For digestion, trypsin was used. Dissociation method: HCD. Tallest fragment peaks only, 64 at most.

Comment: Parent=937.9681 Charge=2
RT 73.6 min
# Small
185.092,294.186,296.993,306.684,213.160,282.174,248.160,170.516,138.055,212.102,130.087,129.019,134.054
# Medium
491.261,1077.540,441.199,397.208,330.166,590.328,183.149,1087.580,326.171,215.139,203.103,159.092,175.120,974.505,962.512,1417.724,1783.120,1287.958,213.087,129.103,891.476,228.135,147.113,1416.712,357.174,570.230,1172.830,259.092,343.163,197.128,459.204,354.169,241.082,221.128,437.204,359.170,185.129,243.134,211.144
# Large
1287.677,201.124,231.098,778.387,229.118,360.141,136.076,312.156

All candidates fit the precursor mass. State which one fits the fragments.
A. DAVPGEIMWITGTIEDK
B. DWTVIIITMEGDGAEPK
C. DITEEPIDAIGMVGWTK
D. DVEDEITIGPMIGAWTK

Option: C; peptide: DITEEPIDAIGMVGWTK. Number of matched b and y ions: 1 for A, 1 for B, 13 for C and 2 for D.

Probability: 99%
Fragment matches: y12 (1287.677); a2 (201.124); int(TE) (231.098); y7 (778.387); b2 (229.118); int(TEE) (360.141); b3-H2O (312.156); y4 (491.261); y10 (1077.540); b4-H2O (441.199); int(PIDA) (397.208); b3 (330.166); y5 (590.328); int(PI-CO) (183.149); int(PID) (326.171); int(IT) (215.139); int(TE-CO) (203.103); imm(W) (159.092); y9 (962.512); y13 iso1 (1417.724); int(TE-H2O) (213.087); y1-H2O (129.103); y8 (891.476); y1 (147.113); y13 (1416.712); int(DAIG) (357.174); int(EE) (259.092); int(IT-H2O) (197.128); b4 (459.204); int(EE-H2O) (241.082); int(AI) (185.129); int(PI) (211.144); y2 (248.160); y1-NH3 (130.087)